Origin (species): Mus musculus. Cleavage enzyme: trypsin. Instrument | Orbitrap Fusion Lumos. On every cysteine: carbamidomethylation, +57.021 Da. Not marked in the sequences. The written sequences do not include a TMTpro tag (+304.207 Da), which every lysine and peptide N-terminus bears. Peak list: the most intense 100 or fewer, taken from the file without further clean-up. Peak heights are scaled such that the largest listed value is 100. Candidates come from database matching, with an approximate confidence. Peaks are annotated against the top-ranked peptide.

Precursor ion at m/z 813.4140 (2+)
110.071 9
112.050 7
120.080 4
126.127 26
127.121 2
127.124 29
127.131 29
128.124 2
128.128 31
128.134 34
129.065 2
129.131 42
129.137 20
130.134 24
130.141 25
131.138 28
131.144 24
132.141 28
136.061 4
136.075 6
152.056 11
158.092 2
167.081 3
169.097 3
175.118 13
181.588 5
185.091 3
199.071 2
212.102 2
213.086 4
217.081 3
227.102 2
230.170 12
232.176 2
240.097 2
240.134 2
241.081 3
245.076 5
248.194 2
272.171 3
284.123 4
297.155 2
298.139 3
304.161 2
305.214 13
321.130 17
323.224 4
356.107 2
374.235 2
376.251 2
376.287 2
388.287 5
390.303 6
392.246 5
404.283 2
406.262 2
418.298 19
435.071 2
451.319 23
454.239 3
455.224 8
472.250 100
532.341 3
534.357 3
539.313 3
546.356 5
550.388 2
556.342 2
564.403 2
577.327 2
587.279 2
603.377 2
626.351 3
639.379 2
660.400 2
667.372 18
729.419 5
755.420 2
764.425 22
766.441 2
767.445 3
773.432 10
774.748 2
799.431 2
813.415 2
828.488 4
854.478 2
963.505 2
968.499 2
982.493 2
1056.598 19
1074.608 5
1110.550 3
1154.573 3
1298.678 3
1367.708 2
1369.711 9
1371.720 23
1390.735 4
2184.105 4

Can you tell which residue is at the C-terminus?
Residue: arginine (R).

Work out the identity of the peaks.
  175.118 y1 +R
  304.161 y2 +E
  472.250 y4 +PA
  587.279 y5 +D
  799.431 y7 +VL
  418.298 b1 +I
  546.356 b2 +Q
  603.377 b3 +G
  660.400 b4 +G
  1154.573 b8
  158.092 y1-NH3
  454.239 y4-H2O
  455.224 y4-NH3
  982.493 y10-H3PO4
  1110.550 y11-H3PO4
  729.419 b5-H3PO4
  828.488 b6-H3PO4
  1056.598 b8-H3PO4
  390.303 a1
  764.425 precursor-H3PO4 2+
  813.415 precursor 2+
  169.097 internal PA
  185.091 internal DP-CO
  213.086 internal DP
  284.123 internal DPA
  298.139 internal PAE
  305.214 whole tag
  126.127 reporter ion
  127.121 reporter ion
  127.124 reporter ion
  127.131 reporter ion
  128.124 reporter ion
  128.128 reporter ion
  128.134 reporter ion
  129.131 reporter ion
  129.137 reporter ion
  130.134 reporter ion
  130.141 reporter ion
  131.138 reporter ion
  131.144 reporter ion
  132.141 reporter ion

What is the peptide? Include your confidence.
IQGGS[Phospho]VLDPAER
P(correct): 99%

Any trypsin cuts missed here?
Zero missed sites.

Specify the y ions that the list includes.
y1, y2, y4, y5 and y7.

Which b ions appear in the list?
b1, b2, b3, b4 and b8.

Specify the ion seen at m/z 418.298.
m/z 418.298 is identified as b1, representing the first residue (I), charge 1+.